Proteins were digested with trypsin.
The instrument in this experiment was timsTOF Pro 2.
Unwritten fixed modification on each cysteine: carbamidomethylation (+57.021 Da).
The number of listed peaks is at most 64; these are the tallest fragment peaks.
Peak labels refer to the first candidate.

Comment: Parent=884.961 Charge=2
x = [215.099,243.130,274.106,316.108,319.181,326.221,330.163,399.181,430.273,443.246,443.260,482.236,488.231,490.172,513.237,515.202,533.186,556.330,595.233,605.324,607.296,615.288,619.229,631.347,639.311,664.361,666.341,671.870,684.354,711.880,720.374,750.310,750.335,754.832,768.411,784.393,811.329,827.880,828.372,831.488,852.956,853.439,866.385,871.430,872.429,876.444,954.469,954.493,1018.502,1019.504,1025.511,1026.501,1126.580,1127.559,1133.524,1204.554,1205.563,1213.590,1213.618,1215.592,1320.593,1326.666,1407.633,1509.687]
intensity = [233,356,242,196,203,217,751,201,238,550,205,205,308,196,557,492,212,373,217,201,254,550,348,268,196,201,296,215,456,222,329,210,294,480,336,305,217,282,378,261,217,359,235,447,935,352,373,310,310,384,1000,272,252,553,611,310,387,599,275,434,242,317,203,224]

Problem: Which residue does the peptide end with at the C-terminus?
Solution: Arginine (R)

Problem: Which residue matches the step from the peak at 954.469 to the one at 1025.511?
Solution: That is a gap of 71.042, so it matches alanine (A) (residue mass 71.037).

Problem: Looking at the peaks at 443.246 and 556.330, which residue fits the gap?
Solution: The gap equals 113.084 and corresponds to leucine or isoleucine (L/I), which has a residue mass of 113.084.

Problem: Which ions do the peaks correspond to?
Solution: b3 = 330.163 | y4 = 430.273 | b4 = 443.246 | b5 = 556.330 | y12^2 = 607.296 | y6 = 631.347 | y14^2 = 720.374 | y7 = 768.411 | p-NH3^2 = 876.444 | y9 = 954.469 | y10 = 1025.511 | y12 = 1213.590 | y13 = 1326.666

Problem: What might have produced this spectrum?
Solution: SLELISTAADHSNAAIR
Match probability: 99%

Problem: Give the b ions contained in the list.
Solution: b3, b4 and b5.

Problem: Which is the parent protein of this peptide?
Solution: FYVE, RhoGEF and PH domain-containing protein 3 (Fgd3, O88842), residues 323 to 339.

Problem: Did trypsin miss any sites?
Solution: No, none.